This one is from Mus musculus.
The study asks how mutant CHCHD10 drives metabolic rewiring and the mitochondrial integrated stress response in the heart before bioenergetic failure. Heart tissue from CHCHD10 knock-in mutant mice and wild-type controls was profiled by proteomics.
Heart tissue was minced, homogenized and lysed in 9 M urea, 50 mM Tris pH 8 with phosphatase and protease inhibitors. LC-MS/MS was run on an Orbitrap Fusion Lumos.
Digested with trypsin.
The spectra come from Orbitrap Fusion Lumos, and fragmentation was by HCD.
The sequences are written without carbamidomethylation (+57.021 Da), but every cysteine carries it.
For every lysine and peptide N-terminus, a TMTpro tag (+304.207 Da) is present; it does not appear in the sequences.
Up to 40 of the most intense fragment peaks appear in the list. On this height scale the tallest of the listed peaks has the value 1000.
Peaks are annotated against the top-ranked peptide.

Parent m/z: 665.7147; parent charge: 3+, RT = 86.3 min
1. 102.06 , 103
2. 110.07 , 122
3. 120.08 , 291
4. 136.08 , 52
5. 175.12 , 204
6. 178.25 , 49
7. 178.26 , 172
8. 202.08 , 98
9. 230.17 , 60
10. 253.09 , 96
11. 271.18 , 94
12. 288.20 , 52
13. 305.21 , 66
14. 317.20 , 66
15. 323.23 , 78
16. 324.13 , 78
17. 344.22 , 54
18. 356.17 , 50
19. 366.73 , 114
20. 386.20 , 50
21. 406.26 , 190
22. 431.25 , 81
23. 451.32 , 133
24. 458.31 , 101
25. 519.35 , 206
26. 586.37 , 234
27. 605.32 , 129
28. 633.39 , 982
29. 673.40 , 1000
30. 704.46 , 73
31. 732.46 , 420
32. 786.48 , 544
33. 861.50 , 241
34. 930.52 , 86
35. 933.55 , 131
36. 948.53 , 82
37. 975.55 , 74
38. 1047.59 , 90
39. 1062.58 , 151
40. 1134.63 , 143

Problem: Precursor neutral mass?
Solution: 1994.122 Da. Working: subtract the proton mass 1.00728 from the m/z, then multiply by 3.

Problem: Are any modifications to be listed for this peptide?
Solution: No.

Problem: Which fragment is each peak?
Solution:
ion	m/z
E immonium	102.06
F immonium	120.08
y1	175.12
SN internal	202.08
y2-NH3	271.18
y2	288.20
intact tag	305.21
b1	406.26
y4	458.31
b2	519.35
y6	586.37
b3	633.39
y7	673.40
a4	704.46
b4	732.46
y8	786.48
b5	861.50
b6-H2O	930.52
y9	933.55
b6	948.53
y10	1047.59
b7	1062.58
y11	1134.63

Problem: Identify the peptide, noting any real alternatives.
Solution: TLNVESNFISGAGILR, very strong